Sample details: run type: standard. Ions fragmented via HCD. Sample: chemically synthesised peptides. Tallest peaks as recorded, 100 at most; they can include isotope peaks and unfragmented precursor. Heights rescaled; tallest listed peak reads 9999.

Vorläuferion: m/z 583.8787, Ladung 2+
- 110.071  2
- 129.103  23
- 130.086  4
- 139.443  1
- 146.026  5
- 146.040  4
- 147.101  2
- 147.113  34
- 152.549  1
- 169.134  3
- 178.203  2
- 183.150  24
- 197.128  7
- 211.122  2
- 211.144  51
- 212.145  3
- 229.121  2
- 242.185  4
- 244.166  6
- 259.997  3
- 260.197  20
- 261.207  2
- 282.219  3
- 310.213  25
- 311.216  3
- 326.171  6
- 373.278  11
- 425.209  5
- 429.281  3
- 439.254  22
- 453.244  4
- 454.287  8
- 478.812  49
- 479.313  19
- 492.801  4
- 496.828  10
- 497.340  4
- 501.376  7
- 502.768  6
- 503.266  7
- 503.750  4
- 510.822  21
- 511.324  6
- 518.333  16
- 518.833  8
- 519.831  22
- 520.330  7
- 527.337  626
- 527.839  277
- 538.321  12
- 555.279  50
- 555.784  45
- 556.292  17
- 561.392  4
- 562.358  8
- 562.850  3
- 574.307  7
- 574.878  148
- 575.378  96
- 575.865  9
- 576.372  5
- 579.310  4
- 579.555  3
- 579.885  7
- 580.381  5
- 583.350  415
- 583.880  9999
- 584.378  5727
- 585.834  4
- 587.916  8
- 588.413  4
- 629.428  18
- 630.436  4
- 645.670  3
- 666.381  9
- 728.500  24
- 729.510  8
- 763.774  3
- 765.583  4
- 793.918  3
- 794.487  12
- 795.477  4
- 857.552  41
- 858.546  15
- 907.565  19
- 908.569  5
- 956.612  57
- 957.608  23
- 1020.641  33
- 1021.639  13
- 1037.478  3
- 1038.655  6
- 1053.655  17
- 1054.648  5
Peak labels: 147.113 = y1 +K, 260.197 = y2 +L, 373.278 = y3 +L, 501.376 = y4 +K, 629.428 = y5 +Q, 728.500 = y6 +V, 857.552 = y7 +E, 429.281 = y7^2+, 956.612 = y8 +V, 478.812 = y8^2+, 1053.655 = y9 +P, 527.337 = y9^2+, 211.144 = b2 +IP, 310.213 = b3 +V, 439.254 = b4 +E, 538.321 = b5 +V, 666.381 = b6 +Q, 794.487 = b7 +K, 907.565 = b8 +L, 454.287 = b8^2+, 1020.641 = b9 +L, 510.822 = b9^2+, 129.103 = y1-H2O, 130.086 = y1-NH3, 242.185 = y2-H2O, 518.333 = y9-H2O^2+, 183.150 = a2, 282.219 = a3, 574.878 = p-H2O^2+, 583.880 = p^2+, 169.134 = PV-CO internal, 197.128 = PV internal, 326.171 = PVE internal, 212.145 = b2 M+1, 311.216 = b3 M+1, 479.313 = y8^2+ M+1, 511.324 = b9^2+ M+1, 518.833 = y9-H2O^2+ M+1, 527.839 = y9^2+ M+1, 575.378 = p-H2O^2+ M+1, 584.378 = p^2+ M+1, 630.436 = y5 M+1, 729.510 = y6 M+1, 908.569 = b8 M+1, 957.608 = y8 M+1, 1021.639 = b9 M+1
Possible sequences:
1. IPVEVQKLLK: near certain, 99%
Modified residues: none
Elemental formula: C55H99N13O14
Error: -0.5 ppm
Share of listed intensity explained: 96%
Cleavages seen: 9 of 9
Precursor neutral mass: 1165.743 Da